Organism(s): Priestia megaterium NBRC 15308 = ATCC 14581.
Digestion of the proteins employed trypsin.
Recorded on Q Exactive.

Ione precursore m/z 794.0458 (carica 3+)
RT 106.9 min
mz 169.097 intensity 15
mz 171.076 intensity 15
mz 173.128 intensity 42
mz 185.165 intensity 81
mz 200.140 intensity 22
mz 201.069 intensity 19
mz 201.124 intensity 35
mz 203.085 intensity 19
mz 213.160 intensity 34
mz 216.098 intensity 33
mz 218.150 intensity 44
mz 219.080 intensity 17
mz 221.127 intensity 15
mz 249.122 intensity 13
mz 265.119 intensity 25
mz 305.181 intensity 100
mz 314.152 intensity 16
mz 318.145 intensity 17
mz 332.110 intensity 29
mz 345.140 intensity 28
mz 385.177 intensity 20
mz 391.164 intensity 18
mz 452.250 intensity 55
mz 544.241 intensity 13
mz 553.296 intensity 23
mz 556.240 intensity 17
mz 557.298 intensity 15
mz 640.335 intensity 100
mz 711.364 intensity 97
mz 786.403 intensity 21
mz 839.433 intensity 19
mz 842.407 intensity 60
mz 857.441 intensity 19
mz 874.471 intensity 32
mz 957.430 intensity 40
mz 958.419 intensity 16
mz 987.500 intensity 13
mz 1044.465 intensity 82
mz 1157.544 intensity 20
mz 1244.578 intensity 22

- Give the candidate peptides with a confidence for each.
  {"LVTNEFVAMMSLSDMASTFSAK": 0.99}

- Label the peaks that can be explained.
  640.335 y6, 305.181 y3, 711.364 y7, 1044.465 y10, 185.165 a2, 842.407 y8, 452.250 y4, 218.150 y2, 957.430 y9, 201.124 y2-NH3, 213.160 b2, 216.098 int(TN), 874.471 b8, 345.140 int(TNE), 553.296 y5, 1244.578 y12, 200.140 y2-H2O, 786.403 b7-NH3, 1157.544 y11, 857.441 b8-NH3, 203.085 int(AM), 201.069 int(MS-H2O), 391.164 int(NEF), 219.080 int(MS), 221.127 int(TF-CO), 557.298 b5, 249.122 int(TF), 987.500 b9-H2O

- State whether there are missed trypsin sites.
  Zero missed sites.

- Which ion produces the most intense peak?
  For m/z 640.335, the assignment is y6: the last 6 residues (STFSAK), charge 1+.

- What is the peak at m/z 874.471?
  The peak at m/z 874.471 belongs to b8, i.e. the first 8 residues (LVTNEFVA), charge 1+.